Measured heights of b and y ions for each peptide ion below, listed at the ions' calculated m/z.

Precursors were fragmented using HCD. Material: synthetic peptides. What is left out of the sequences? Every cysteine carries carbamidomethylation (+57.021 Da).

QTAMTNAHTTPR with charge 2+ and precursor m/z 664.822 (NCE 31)
611.3260 (100) [y5]
897.4537 (99) [y8]
474.2671 (83) [y4]
272.1717 (77) [y2]
682.3631 (77) [y6]
1099.5312 (73) [y10]
796.4060 (70) [y7]
373.2194 (52) [y3]
1028.4941 (49) [y9]
230.1135 (28) [b2]
449.2305 (27) [y8 2+]
175.1190 (23) [y1]
301.1506 (21) [b3]
550.2693 (13) [y10 2+]
514.7507 (8) [y9 2+]
1200.5790 (7) [y11]

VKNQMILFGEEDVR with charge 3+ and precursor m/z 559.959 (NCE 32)
704.3210 (100) [y6]
851.3893 (75) [y7]
274.1874 (51) [y2]
714.3967 (26) [b6]
964.4734 (25) [y8]
518.2569 (19) [y4]
647.2995 (17) [y5]
827.4808 (17) [b7]
601.3126 (16) [b5]
175.1190 (10) [y1]
389.2143 (8) [y3]
426.1983 (5) [y7 2+]
470.2722 (4) [b4]
301.1600 (3) [b5 2+]
357.7020 (3) [b6 2+]
228.1707 (1) [b2]

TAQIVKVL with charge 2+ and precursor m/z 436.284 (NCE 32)
173.0921 (100) [b2]
359.2653 (86) [y3]
458.3337 (52) [y4]
301.1506 (51) [b3]
132.1019 (41) [y1]
231.1703 (30) [y2]
571.4178 (23) [y5]
699.4763 (20) [y6]
414.2347 (13) [b4]
513.3031 (10) [b5]

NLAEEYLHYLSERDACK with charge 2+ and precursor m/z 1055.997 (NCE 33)
1278.5896 (100) [y10]
1141.5306 (85) [y9]
228.1343 (59) [b2]
865.3832 (50) [y7]
978.4673 (50) [y8]
942.4332 (42) [y15 2+]
557.2566 (32) [b5]
720.3199 (31) [b6]
970.4629 (29) [b8]
649.3086 (28) [y5]
1391.6736 (26) [y11]
299.1714 (25) [b3]
428.2140 (13) [b4]
778.3512 (13) [y6]
906.9147 (11) [y14 2+]
1133.5262 (11) [b9]
842.3934 (10) [y13 2+]
998.9753 (10) [y16 2+]
1554.7369 (10) [y12]
493.2075 (9) [y4]
639.7984 (9) [y10 2+]
696.3405 (7) [y11 2+]
147.1128 (6) [y1]

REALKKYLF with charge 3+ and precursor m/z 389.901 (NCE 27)
501.8084 (100) [b8 2+]
166.0863 (98) [y1]
445.2664 (42) [b7 2+]
357.1881 (40) [b3]
470.2722 (25) [b4]
598.3671 (20) [b5]
698.4236 (19) [y5]
363.7347 (15) [b6 2+]
570.3286 (15) [y4]
286.1510 (12) [b2]
726.4621 (12) [b6]
279.1703 (6) [y2]
441.7760 (4) [y7 2+]
349.7154 (3) [y5 2+]
406.2574 (3) [y6 2+]

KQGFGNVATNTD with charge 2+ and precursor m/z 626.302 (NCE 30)
802.4206 (100) [b8]
235.0925 (98) [y2]
903.4683 (81) [b9]
731.3835 (75) [b7]
1017.5112 (60) [b10]
559.7831 (34) [b11 2+]
349.1354 (27) [y3]
632.3151 (27) [b6]
134.0448 (21) [y1]
461.2507 (15) [b4]
450.1831 (13) [y4]
366.1954 (12) [b7 2+]
257.1608 (10) [b2]
509.2592 (8) [b10 2+]

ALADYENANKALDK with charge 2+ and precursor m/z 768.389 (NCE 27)
676.3281 (100) [y12 2+]
185.1284 (51) [b2]
583.2960 (38) [y10 2+]
640.8095 (37) [y11 2+]
262.1397 (33) [y2]
1002.5214 (33) [y9]
873.4789 (31) [y8]
1165.5848 (25) [y10]
1351.6488 (25) [y12]
371.1925 (24) [b4]
732.8701 (21) [y13 2+]
1280.6117 (21) [y11]
147.1128 (19) [y1]
446.2609 (19) [y4]
256.1656 (17) [b3]
375.2238 (16) [y3]
1274.6376 (12) [b12]
1389.6644 (12) [b13]
688.3988 (11) [y6]
534.2559 (9) [b5]
1161.5535 (9) [b11]
663.2985 (7) [b6]
574.3559 (6) [y5]
1090.5164 (5) [b10]
848.3785 (4) [b8]
777.3414 (3) [b7]
962.4214 (3) [b9]
501.7644 (2) [y9 2+]
545.7618 (2) [b10 2+]
581.2804 (2) [b11 2+]
695.3359 (2) [b13 2+]

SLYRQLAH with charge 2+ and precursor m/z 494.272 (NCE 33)
156.0768 (100) [y1]
832.4676 (55) [b7]
761.4304 (19) [b6]
227.1139 (16) [y2]
787.4210 (16) [y6]
648.3464 (12) [b5]
520.2878 (8) [b4]
201.1234 (4) [b2]
394.2141 (4) [y6 2+]
624.3576 (4) [y5]
450.7561 (3) [y7 2+]
324.6768 (2) [b5 2+]
340.1979 (1) [y3]
381.2189 (1) [b6 2+]

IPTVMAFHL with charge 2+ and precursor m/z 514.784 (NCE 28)
458.2415 (100) [y8 2+]
818.4229 (28) [y7]
618.3068 (17) [y5]
915.4757 (17) [y8]
717.3752 (16) [y6]
269.1608 (10) [y2]
449.2362 (8) [b8 2+]
211.1441 (7) [b2]
487.2664 (7) [y4]
132.1019 (3) [y1]
312.1918 (3) [b3]
416.2292 (3) [y3]
897.4651 (3) [b8]

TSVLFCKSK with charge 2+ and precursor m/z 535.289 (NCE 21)
782.4229 (100) [y6]
669.3389 (68) [y5]
441.2493 (66) [y7 2+]
881.4913 (39) [y7]
288.1554 (38) [b3]
522.2704 (34) [y4]
484.7653 (27) [y8 2+]
189.0870 (25) [b2]
401.2395 (19) [b4]
234.1448 (9) [y2]
923.4655 (8) [b8]
147.1128 (5) [y1]
362.2398 (5) [y3]

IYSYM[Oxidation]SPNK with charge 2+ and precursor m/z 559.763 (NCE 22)
842.3713 (100) [y7]
277.1547 (71) [b2]
1005.4346 (18) [y8]
503.2209 (15) [y8 2+]
364.1867 (9) [b3]
755.3392 (9) [y6]
445.2405 (6) [y4]
592.2759 (6) [y5]
421.6893 (4) [y7 2+]
358.2085 (3) [y3]
147.1128 (2) [y1]
674.2854 (1) [b5]

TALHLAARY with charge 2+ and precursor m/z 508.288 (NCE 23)
365.7034 (100) [y6 2+]
422.2454 (84) [y7 2+]
593.3406 (82) [y5]
480.2565 (64) [y4]
730.3995 (51) [y6]
423.2350 (44) [b4]
536.3191 (34) [b5]
417.7509 (33) [b8 2+]
173.0921 (25) [b2]
843.4835 (21) [y7]
409.2194 (16) [y3]
457.7640 (15) [y8 2+]
182.0812 (13) [y1]
286.1761 (12) [b3]
607.3562 (9) [b6]
678.3933 (5) [b7]
338.1823 (4) [y2]

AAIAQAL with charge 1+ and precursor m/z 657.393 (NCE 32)
256.1656 (100) [b3]
327.2027 (62) [b4]
455.2613 (22) [b5]
132.1019 (18) [y1]
331.1976 (18) [y3]
526.2984 (18) [b6]
402.2347 (9) [y4]
143.0815 (6) [b2]
203.1390 (6) [y2]
515.3188 (4) [y5]